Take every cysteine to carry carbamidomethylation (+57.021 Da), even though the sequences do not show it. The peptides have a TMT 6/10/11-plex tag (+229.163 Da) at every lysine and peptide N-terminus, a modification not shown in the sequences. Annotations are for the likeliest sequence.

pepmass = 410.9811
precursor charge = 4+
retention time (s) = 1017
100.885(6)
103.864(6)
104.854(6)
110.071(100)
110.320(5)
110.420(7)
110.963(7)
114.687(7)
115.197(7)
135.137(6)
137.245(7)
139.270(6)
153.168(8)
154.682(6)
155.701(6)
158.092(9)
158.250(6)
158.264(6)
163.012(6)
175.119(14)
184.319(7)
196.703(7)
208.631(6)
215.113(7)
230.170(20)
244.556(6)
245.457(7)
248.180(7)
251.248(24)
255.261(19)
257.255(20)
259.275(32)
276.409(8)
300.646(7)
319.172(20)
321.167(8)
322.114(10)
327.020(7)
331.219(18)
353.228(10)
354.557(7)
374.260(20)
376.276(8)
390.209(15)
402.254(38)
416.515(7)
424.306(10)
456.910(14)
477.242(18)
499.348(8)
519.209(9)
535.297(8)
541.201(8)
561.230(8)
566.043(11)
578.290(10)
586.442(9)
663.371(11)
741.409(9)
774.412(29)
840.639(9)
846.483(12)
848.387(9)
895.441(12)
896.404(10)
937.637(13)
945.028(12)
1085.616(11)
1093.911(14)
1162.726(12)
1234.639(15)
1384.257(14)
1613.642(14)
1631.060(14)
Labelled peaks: H immonium at 110.071, y1-NH3 at 158.092, y1 at 175.119, y2-NH3 at 215.113, whole tag at 230.170, y3 at 319.172, b1 at 331.219, internal-RPV at 353.228, a2 at 374.260, y4 at 390.209, b2 at 402.254, y5 at 477.242, y6 at 578.290, y8 at 774.412
Proposed sequence: TAHTARPVTSASGR
Match confidence: almost certain, 99%
PTMs: only the fixed ones
Formula: C65[13C]4H118N23[15N]O22
Monoisotopic mass: 1639.8957 Da
Precursor error: -0.3 ppm
Share of listed intensity explained: 36%
Cleavages seen: 8 of 13
Source protein: Tetratricopeptide repeat protein 8 (MGAL_10B059201, A0A8B6HI87)
Position in protein: 129-142
Taxon: Mytilus galloprovincialis
Measured neutral mass: 1639.895 Da
Order taken from the database: H3-R6, P7-V8, S12-G13

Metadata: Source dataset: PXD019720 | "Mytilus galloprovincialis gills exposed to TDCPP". This one is from Mytilus galloprovincialis. Sample details: run type: fraction series; material: gills; mixed conditions: control, solvent control (acetone) and TDCPP 10 µg/L at 7 and 28 days; extract: high pH reversed-phase peptide fraction; fraction: fraction 6. Peptides were generated by digestion with trypsin. MS instrument: LTQ Orbitrap Elite.